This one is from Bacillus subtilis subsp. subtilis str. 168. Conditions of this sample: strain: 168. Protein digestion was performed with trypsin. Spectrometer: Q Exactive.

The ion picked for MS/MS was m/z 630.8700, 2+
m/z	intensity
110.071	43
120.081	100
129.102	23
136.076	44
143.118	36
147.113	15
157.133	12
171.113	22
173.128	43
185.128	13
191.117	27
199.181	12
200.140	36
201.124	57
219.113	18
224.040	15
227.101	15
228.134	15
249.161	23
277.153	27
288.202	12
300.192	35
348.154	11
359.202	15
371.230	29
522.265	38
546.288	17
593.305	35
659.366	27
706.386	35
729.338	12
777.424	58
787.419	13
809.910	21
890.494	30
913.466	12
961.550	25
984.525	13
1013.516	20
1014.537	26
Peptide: SIVAIALAYPSR
Probability correct: 0.99
Not ruled out: none close
Molecular formula: C58H97N15O16
Calculated monoisotopic mass: 1259.7238 Da
Error: +1.3 ppm
Bonds covered: 8 of 11
Observed mass: 1259.725 Da
Order not fixed by the main ion series: S1-I2, P10-R12
Peaks accounted for:
y_7 777.42
b_2 201.12
immonium Y 136.08
a_2 173.13
y_4 522.27
VA-28 internal 143.12
y_6 706.39
b_3 300.19
y_5 593.31
y_8 890.49
b_4 371.23
y_9 961.55
VA internal 171.11
y_3 359.20
AI internal 185.13
AI-28 internal 157.13
YPS internal 348.15